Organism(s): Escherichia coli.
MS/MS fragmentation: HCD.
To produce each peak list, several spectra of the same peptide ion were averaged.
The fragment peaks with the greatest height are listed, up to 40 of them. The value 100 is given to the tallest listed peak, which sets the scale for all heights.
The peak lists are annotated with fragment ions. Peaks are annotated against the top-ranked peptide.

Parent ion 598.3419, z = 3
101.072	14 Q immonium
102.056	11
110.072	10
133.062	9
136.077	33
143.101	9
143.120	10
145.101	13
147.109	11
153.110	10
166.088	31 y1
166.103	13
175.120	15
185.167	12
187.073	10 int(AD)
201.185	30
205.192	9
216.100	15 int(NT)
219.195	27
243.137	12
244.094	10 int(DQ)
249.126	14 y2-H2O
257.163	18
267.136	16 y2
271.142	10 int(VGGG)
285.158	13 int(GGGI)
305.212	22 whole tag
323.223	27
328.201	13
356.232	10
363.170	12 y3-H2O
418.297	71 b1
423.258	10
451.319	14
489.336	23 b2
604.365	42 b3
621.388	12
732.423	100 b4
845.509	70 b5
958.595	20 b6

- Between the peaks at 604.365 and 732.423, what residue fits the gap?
  A difference of 128.058 is observed; it matches glutamine (Q), residue mass 128.059.

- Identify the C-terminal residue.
  Phenylalanine (F).

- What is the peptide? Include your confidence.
  * (+304.21)-IADQLIVGGGIANTF (firm, 99%)

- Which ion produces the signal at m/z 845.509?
  For m/z 845.509, the assignment is b5: the first 5 residues (IADQL), charge 1+.

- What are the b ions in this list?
  b1, b2, b3, b4, b5 and b6.